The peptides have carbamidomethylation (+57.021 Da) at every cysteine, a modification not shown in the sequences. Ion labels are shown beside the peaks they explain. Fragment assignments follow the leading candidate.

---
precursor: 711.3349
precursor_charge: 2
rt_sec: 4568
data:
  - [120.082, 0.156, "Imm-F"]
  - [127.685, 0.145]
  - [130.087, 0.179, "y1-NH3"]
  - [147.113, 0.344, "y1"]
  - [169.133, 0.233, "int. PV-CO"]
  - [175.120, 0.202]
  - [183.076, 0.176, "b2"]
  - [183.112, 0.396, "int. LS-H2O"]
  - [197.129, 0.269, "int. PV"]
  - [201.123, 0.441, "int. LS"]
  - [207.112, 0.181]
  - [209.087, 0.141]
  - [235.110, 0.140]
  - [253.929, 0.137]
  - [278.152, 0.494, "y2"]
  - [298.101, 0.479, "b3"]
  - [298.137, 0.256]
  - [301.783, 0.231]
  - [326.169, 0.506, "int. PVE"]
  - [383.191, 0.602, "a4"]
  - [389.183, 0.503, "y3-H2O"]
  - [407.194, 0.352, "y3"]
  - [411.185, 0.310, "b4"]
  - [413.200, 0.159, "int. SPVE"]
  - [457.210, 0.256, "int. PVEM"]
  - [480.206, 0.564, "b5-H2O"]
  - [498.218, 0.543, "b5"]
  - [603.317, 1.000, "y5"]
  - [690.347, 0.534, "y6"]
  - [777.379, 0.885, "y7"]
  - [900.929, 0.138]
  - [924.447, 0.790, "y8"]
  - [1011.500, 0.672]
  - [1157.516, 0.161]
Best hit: (-17.03)-QADLSFSSPVEMK
Est. probability: 99%
PTMs: cyclisation to pyroglutamate on the N-terminus; Intensity explained: 81%; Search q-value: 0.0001; Neutral mass: 1420.655 Da; Order taken from the database: Q1-A2, P9-V10

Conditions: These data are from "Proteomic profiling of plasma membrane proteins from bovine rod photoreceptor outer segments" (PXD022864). Species listed for the study: Bos taurus and Mus musculus. Experimental condition: material: retina serial section; section number: 6. The proteins underwent trypsin digestion. Data were collected with HCD fragmentation on Q Exactive HF.